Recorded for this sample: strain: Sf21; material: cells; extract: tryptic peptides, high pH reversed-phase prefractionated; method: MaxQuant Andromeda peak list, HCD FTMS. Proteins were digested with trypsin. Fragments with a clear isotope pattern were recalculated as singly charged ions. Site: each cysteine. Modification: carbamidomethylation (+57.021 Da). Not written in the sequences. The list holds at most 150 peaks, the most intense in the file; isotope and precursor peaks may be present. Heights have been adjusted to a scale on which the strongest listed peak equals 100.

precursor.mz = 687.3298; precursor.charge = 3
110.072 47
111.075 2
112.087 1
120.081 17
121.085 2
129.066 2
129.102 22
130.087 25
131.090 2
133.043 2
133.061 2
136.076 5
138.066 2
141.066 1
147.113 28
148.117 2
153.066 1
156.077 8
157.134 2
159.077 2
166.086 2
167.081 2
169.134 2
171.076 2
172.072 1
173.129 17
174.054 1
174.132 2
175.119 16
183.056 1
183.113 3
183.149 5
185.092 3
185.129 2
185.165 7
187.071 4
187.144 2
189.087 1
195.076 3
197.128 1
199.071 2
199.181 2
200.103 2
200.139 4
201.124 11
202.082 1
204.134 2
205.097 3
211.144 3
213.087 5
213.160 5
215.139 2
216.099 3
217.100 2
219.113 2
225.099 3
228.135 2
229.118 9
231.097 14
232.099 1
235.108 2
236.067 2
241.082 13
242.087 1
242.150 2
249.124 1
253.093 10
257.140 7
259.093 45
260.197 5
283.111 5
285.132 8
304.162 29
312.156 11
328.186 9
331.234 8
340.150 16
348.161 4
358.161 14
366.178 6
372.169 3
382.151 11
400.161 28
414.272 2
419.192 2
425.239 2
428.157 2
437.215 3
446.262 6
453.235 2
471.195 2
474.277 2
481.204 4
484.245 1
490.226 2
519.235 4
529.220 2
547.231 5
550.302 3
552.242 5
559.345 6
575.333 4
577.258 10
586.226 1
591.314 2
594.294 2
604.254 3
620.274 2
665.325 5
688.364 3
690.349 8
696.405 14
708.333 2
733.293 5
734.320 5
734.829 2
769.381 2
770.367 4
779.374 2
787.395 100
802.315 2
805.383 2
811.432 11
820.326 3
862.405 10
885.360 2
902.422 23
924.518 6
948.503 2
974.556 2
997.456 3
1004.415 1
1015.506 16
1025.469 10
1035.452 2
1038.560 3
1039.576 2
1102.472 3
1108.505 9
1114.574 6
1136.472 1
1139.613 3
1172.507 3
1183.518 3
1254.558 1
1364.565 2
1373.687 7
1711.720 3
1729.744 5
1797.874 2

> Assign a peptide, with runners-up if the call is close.
FDHFGESTTNLDHLDALK
Certainty: firm, 99%

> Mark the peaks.
mz,ion
110.07,H immonium
111.08,H immonium 13C
120.08,F immonium
121.09,F immonium 13C
129.10,y1-H2O
130.09,y1-NH3
131.09,y1-NH3 13C
147.11,y1
148.12,y1 13C
235.11,a2
260.20,y2
331.23,y3
366.18,int(LDH)
372.17,a3
382.15,b3-H2O
400.16,b3
437.22,int(HLDA)
446.26,y4
481.20,int(DHLD)
519.24,a4
529.22,b4-H2O
547.23,b4
559.35,y5
604.25,b5
696.41,y6
733.29,b6
802.32,b7-H2O
811.43,y7
820.33,b7
924.52,y8
1004.42,b9-H2O
1038.56,y9
1136.47,b10
1139.61,y10
1364.57,b12
1729.74,b15
1797.87,y16

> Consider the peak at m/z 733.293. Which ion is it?
m/z 733.293 is identified as b6, representing the first 6 residues (FDHFGE), charge 1+.

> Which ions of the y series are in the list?
y1, y2, y3, y4, y5, y6, y7, y8, y9, y10 and y16.

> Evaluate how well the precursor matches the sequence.
From the calculated m/z, 687.3288, an error of +1.4 ppm follows.